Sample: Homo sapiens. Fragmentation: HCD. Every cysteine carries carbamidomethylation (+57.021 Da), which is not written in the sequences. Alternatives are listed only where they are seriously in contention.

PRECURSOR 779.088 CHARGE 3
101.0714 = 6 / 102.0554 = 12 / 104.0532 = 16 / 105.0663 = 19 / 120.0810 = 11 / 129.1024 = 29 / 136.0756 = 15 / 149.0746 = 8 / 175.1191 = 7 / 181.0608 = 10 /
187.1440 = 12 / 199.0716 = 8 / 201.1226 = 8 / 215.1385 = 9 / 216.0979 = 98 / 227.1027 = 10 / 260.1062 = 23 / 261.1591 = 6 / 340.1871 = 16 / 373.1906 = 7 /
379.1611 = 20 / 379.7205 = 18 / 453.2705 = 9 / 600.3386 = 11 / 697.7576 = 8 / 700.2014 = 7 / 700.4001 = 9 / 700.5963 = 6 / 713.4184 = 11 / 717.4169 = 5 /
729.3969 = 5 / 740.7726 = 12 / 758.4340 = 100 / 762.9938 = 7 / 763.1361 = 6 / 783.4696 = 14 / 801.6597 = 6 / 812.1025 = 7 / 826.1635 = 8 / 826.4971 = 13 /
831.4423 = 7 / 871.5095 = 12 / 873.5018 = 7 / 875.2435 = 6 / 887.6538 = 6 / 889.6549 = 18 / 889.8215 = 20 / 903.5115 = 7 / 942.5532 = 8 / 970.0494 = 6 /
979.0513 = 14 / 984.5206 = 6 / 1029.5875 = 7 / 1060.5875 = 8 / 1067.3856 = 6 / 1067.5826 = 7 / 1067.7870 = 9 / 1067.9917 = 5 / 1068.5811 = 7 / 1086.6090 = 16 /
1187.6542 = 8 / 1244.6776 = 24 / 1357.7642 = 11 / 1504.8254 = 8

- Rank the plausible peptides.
  SQYPEIIFLGTGSAIPMKIRN, almost certain, 99%

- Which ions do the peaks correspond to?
  758.4340 is y6, 379.7205 is y6++, 942.5532 is y8, 1029.5875 is y9, 1086.6090 is y10, 1187.6542 is y11, 1244.6776 is y12, 1357.7642 is y13, 1504.8254 is y14, 979.0513 is y18++, 1060.5875 is y19++, 216.0979 is b2, 379.1611 is b3, 970.0494 is y18-H2O++, 199.0716 is b2-NH3, 227.1027 is internal PE, 261.1591 is internal IF, 340.1871 is internal PEI, 453.2705 is internal PEII, 600.3386 is internal PEIIF, 713.4184 is internal PEIIFL, 101.0714 is Q immonium, 102.0554 is E immonium, 104.0532 is M immonium, 120.0810 is F immonium, 136.0756 is Y immonium

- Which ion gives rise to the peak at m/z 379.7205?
  Ion: y6++. m/z: 379.7205. Corresponds to the last 6 residues (PMKIRN), charge 2+.

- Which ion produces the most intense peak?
  The signal at m/z 758.4340 corresponds to y6, namely the last 6 residues (PMKIRN), charge 1+.